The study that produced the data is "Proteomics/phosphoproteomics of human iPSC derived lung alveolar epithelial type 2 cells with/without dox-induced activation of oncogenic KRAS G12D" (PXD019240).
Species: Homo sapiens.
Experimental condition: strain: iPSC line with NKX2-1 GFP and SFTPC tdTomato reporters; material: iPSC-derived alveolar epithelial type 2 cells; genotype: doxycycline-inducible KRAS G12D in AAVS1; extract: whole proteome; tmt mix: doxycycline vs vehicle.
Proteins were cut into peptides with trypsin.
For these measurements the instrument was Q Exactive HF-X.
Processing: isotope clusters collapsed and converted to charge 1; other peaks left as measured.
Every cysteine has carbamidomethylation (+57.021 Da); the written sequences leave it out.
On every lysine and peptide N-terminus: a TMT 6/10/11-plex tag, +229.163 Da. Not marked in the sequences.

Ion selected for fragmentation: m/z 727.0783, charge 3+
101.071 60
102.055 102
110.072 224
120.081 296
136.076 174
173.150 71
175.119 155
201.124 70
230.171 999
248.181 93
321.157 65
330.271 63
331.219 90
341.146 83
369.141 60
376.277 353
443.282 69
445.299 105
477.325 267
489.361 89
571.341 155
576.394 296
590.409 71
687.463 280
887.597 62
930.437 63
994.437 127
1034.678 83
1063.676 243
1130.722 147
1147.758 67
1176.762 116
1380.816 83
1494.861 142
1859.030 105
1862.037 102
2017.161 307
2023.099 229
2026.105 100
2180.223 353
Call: TISKLEYSNFSIRY
Confidence: 0.90
Not ruled out: n/a
Modified residues: only the fixed ones | Mass error: +1.8 ppm | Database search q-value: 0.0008 | Protein's organism: Homo sapiens | Precursor neutral mass: 2178.213 Da | Residues whose order the peaks leave open: I2-E6, Y7-S8, F10-Y14
Peak assignments: 102.055 imm(E); 120.081 imm(F); 136.076 imm(Y); 230.171 tag ion; 321.157 y(2)-NH3; 331.219 b(1); 1130.722 b(6); 1380.816 b(8); 1494.861 b(9)